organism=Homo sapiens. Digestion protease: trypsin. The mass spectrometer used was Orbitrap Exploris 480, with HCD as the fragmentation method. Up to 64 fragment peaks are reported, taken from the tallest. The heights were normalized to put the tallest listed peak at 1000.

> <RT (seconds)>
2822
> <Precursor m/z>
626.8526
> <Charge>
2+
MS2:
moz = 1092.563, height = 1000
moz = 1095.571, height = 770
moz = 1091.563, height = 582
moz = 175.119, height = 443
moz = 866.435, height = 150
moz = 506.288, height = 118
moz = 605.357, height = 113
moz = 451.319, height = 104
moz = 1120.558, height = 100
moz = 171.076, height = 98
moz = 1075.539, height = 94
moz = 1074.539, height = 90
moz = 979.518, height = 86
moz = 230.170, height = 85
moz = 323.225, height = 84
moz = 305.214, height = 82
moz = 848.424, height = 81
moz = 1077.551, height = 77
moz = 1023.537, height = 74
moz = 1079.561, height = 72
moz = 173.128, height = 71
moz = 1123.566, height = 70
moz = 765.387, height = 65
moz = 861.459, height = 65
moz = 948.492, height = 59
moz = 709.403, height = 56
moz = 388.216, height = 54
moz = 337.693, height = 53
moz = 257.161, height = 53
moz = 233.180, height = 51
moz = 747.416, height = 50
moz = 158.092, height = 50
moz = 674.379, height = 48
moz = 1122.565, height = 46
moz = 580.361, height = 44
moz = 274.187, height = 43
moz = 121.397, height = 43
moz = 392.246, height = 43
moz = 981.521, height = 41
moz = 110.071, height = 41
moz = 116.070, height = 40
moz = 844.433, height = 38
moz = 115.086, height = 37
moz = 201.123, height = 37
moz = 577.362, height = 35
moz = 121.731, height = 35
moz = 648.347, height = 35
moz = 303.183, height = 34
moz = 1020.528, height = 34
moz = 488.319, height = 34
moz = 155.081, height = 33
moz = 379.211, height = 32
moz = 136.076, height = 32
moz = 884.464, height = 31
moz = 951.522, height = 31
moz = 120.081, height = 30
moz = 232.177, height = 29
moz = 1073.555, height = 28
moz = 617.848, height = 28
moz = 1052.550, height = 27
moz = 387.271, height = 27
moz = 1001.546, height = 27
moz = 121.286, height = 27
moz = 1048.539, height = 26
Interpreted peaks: 175.12 y1 | 274.19 y2 | 387.27 y3 | 488.32 y4 | 648.35 y5 | 747.42 y6 | 861.46 y7 | 392.25 b1 | 506.29 b2 | 605.36 b3 | 765.39 b4 | 866.44 b5 | 979.52 b6 | 158.09 y1-NH3 | 257.16 y2-NH3 | 844.43 y7-NH3 | 848.42 b5-H2O | 577.36 a3 | 951.52 a6 | 617.85 precursor-H2O++ | 305.21 intact tag
Possible identities:
1. (+304.21)-SNVC(+57.02)TLVR (99%)
PTMs: a TMTpro tag on the N-terminus and carbamidomethylation on C4
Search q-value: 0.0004
Source protein: Neutrophil elastase (ELANE, P08246)
Residues: 184-191
Taxon: Homo sapiens
Measured neutral mass: 1251.691 Da
Residues whose order the peaks leave open: none